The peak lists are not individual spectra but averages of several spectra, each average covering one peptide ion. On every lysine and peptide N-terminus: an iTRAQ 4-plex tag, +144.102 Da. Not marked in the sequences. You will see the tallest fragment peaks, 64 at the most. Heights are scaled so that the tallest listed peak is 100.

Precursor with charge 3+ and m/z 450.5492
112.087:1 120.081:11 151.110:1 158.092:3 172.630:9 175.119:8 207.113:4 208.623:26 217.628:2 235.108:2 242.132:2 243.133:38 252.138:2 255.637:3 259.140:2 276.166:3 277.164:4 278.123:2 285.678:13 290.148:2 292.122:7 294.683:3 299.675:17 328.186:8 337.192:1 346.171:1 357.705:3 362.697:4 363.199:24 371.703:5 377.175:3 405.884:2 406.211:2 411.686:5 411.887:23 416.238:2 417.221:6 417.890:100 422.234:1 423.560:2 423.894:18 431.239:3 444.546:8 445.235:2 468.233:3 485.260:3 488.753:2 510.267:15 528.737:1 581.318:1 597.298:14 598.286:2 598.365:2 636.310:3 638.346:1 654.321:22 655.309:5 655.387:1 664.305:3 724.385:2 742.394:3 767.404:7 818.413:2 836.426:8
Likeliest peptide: RDS[+79.9663]LGSFSTR
Probability correct: 99%
Alternatives: n/a
Formula: C50[13C]3H89N17[15N]O21P | Calculated monoisotopic mass: 1348.6258 Da | Intensity explained: 75% | Backbone bonds with an ion: 9 of 9 | From protein: 182 kDa tankyrase-1-binding protein (Tnks1bp1, P58871) | Order not fixed by the main ion series: none
Marked peaks: y1 = 175.119 | y2 = 276.166 | y3 = 363.199 | y4 = 510.267 | y4 2+ = 255.637 | y5 = 597.298 | y6 = 654.321 | y7 = 767.404 | b1 2+ = 151.110 | b2 = 416.238 | b2 2+ = 208.623 | b3 2+ = 292.122 | b5 2+ = 377.175 | y1-NH3 = 158.092 | y2-NH3 = 259.140 | y3-NH3 = 346.171 | y5-H2O 2+ = 290.148 | y6-H2O = 636.310 | y8-H3PO4 = 836.426 | b3-H3PO4 = 485.260 | b3-H3PO4 2+ = 243.133 | b4-H3PO4 2+ = 299.675 | b5-H3PO4 2+ = 328.186 | b6-H3PO4 = 742.394 | b6-H3PO4 2+ = 371.703 | b6-H2O 2+ = 411.686 | b7-H3PO4 2+ = 445.235 | b8-H3PO4 2+ = 488.753 | b8-H2O 2+ = 528.737 | p-H3PO4 3+ = 417.890 | p-H2O 3+ = 444.546 | internal-SF-CO = 207.113 | internal-SF = 235.108 | R-NH3 immonium = 112.087 | F immonium = 120.081

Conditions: Sample origin: Mus musculus. The peptide ions were fragmented by HCD.